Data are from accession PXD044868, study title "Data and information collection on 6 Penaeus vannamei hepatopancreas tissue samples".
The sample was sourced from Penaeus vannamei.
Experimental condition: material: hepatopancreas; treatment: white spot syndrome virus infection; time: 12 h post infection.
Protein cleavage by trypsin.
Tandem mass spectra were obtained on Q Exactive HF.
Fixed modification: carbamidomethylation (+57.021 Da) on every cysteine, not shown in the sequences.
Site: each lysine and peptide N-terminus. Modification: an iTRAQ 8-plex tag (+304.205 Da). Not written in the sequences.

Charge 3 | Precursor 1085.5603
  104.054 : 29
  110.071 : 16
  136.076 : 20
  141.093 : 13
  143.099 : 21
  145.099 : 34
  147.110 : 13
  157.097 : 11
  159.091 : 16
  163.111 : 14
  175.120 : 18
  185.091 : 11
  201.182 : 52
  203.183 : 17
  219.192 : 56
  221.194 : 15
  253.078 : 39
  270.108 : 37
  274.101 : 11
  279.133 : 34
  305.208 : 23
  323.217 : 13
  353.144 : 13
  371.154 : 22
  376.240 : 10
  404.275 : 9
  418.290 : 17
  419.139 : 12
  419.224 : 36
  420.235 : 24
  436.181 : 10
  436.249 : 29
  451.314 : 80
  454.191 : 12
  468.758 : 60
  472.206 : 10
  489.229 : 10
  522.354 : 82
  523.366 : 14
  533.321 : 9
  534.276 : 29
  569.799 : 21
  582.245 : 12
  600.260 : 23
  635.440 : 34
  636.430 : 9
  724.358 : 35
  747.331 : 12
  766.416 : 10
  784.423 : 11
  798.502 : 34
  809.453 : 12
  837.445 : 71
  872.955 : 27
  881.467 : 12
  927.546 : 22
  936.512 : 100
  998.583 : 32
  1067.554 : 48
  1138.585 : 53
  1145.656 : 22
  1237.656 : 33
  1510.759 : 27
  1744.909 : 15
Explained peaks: 104.054 = imm(M); 136.076 = imm(Y); 270.108 = int PGD; 274.101 = int SGE; 371.154 = int SGEP; 436.249 = b1; 451.314 = y1; 472.206 = int PGDTT; 522.354 = y2; 600.260 = int PGDTTQ; 635.440 = y3; 724.358 = b4; 798.502 = y4; 809.453 = a5; 837.445 = b5; 872.955 = y13^2+; 927.546 = y5; 936.512 = b6; 998.583 = y6; 1067.554 = b7; 1138.585 = b8; 1145.656 = y7; 1237.656 = b9; 1510.759 = b12; 1744.909 = y13
Best candidate: MSSNLVMAVSGEPGDTTQFAEYIAK, 99%
Modifications: only the fixed ones
Calculated mass: 3253.6460 Da
Bonds covered: 15 of 24
Precursor neutral mass: 3253.659 Da